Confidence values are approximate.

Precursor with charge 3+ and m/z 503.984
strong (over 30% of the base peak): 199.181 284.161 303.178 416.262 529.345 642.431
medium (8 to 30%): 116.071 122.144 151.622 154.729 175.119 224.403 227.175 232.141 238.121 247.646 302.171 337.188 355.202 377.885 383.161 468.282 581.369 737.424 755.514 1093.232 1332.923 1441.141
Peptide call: STLVPGTVLILLAGR (99%)
Modified residues: none
Formula: C69H124N18O19
Calculated mass: 1508.9290 Da
Bonds covered: 8 of 14
Protein match: 60S ribosomal protein L6 (SMACR_04364, A0A8S9A6G8)
Residues: 52-66
Organism: Sordaria macrospora
Precursor neutral mass: 1508.930 Da
Assignments: 529.345: y5, 416.262: y4, 284.161: b3-H2O, 303.178: y3, 642.431: y6, 199.181: int(LI-CO), 232.141: y2, 302.171: b3, 468.282: int(PGTVL), 755.514: y7, 227.175: int(LI), 175.119: y1, 737.424: b8-H2O, 581.369: int(PGTVLI)

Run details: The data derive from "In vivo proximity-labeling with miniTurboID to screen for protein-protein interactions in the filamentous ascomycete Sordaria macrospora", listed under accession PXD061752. The sample derives from Sordaria macrospora. Conditions of this sample: material: mycelium, biotin affinity-enriched proteins; medium: Biomalt maize medium. The digestion used trypsin. Instrument = Q Exactive HF. Multiply charged fragments may be listed at their singly charged m/z, since the data were charge-deconvoluted.